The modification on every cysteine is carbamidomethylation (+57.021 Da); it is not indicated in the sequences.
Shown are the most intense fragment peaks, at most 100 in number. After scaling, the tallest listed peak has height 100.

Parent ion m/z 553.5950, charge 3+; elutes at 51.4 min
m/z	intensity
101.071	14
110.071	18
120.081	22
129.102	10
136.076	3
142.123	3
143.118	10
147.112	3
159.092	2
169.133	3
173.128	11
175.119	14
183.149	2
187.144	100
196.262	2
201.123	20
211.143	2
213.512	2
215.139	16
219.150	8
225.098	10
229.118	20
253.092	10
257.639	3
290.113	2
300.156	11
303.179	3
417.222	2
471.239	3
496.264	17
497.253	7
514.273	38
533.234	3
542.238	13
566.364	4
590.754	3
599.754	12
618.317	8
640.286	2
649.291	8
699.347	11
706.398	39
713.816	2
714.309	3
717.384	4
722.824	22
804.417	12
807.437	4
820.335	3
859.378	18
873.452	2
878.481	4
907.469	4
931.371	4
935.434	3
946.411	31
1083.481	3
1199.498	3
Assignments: 175.119 [y1 +R], 303.179 [y3 +GA], 417.222 [y4 +N], 514.273 [y5 +P], 257.639 [y5++], 699.347 [y7 +GQ], 859.378 [y8 +C], 946.411 [y9 +S], 1083.481 [y10 +H], 542.238 [y10++], 599.754 [y11++ +D], 649.291 [y12++ +V], 722.824 [y13++ +F], 215.139 [b2 +TL], 497.253 [y5-NH3], 533.234 [y10-H2O++], 590.754 [y11-H2O++], 640.286 [y12-H2O++], 713.816 [y13-H2O++], 714.309 [y13-NH3++], 187.144 [a2], 225.098 [int. HS], 253.092 [int. DH], 101.071 [immonium Q], 110.071 [immonium H], 120.081 [immonium F]
Likeliest peptide: TLFVDHSCGQPNGAR
Reliability: 99%
Calculated monoisotopic mass: 1657.7631 Da
Matched intensity: 63%
Bond coverage: 11 of 14

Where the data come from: Protease: trypsin. Tandem mass spectra were obtained on Q Exactive.